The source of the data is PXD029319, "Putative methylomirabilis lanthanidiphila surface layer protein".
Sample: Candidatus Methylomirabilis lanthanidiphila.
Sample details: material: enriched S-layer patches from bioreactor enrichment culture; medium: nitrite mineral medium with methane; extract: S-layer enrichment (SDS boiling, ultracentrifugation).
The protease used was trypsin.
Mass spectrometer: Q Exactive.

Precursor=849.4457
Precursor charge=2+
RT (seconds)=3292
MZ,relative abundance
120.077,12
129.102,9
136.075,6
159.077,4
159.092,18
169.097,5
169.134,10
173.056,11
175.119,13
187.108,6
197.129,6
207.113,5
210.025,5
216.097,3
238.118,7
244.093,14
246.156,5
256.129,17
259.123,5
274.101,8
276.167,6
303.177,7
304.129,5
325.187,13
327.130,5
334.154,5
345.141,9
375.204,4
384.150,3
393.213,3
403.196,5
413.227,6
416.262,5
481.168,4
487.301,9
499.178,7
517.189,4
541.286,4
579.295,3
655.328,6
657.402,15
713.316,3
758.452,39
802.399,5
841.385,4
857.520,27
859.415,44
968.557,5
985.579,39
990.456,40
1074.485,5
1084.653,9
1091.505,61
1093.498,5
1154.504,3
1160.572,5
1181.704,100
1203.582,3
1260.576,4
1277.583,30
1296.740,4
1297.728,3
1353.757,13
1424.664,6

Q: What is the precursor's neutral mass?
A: From (m/z − 1.00728) × 2 we get 1696.877 Da.

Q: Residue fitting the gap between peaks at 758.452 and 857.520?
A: The interval measures 99.068 and matches valine (V), residue mass 99.068.

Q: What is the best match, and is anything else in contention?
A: DGATGDPVQVTGLALGAR, probability 0.99

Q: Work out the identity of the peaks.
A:
159.077,int. TG
169.134,int. PV-CO
173.056,b2
175.119,y1
197.129,int. PV
216.097,a3
244.093,b3
246.156,y2
274.101,int. TGD
303.177,y3
325.187,int. PVQ
327.130,b4-H2O
345.141,b4
384.150,b5-H2O
416.262,y4
487.301,y5
499.178,b6-H2O
517.189,b6
657.402,y7
713.316,b8
758.452,y8
857.520,y9
968.557,y10-NH3
985.579,y10
1084.653,y11
1181.704,y12
1296.740,y13
1353.757,y14

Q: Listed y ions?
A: y1, y2, y3, y4, y5, y7, y8, y9, y10, y11, y12, y13 and y14.

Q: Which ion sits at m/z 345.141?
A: m/z 345.141 corresponds to b4, i.e. the first 4 residues (DGAT), charge 1+.